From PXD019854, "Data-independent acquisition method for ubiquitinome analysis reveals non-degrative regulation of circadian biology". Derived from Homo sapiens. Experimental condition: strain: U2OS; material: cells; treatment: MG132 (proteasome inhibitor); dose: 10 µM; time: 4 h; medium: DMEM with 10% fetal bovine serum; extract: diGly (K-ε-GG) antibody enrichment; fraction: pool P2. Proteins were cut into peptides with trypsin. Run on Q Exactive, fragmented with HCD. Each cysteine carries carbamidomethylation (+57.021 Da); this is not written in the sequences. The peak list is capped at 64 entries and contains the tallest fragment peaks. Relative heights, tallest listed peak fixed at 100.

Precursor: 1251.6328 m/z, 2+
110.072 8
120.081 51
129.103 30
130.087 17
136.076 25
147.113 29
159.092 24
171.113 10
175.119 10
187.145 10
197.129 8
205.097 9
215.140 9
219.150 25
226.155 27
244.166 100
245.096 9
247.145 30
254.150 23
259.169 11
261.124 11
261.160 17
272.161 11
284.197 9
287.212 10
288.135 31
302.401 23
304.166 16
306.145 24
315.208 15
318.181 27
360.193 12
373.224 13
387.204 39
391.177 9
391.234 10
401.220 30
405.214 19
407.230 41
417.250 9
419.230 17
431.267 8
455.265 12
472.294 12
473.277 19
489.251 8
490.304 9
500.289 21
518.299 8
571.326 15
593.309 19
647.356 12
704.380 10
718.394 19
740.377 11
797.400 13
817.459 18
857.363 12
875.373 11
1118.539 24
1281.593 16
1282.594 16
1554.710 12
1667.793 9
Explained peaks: [(147.11, "y1 +K"), (244.17, "y2 +P"), (407.23, "y3 +Y"), (593.31, "y4 +W"), (740.38, "y5 +F"), (797.40, "y6 +G"), (1118.54, "y9 +GTY"), (1281.59, "y10 +Y"), (1554.71, "y12 +SW"), (1667.79, "y13 +L"), (247.15, "b2 +VF"), (304.17, "b3 +G"), (405.21, "b4 +T"), (518.30, "b5 +L"), (129.10, "y1-H2O"), (130.09, "y1-NH3"), (226.16, "y2-H2O"), (387.20, "b4-H2O"), (500.29, "b5-H2O"), (647.36, "b6-H2O"), (704.38, "b7-H2O"), (817.46, "b8-H2O"), (219.15, "a2"), (490.30, "a5"), (171.11, "int. GL"), (187.15, "int. TL-CO"), (197.13, "int. TL-H2O"), (205.10, "int. FG"), (215.14, "int. TL"), (254.15, "int. GTL-H2O"), (261.12, "int. YP"), (261.16, "int. LF"), (272.16, "int. GTL"), (284.20, "int. GLL"), (288.14, "int. FGT-H2O"), (306.15, "int. FGT"), (318.18, "int. LFG"), (391.18, "int. GFW"), (419.23, "int. FGTL"), (431.27, "int. LFGL"), (120.08, "immonium F"), (136.08, "immonium Y"), (159.09, "immonium W"), (1282.59, "y10 isotope")]
Putative peptide: VFGTLFGLLSWYGTYGFWYPK (prob. 0.99)
Modified residues: none
Formula: C129H168N24O28
Calculated mass: 2501.2460 Da
Cleavages seen: 14 of 20
From protein: Acyl-coenzyme A diphosphatase FITM2 (FITM2, Q8N6M3)
Position in protein: 220-240
Protein's organism: Homo sapiens
Measured neutral mass: 2501.251 Da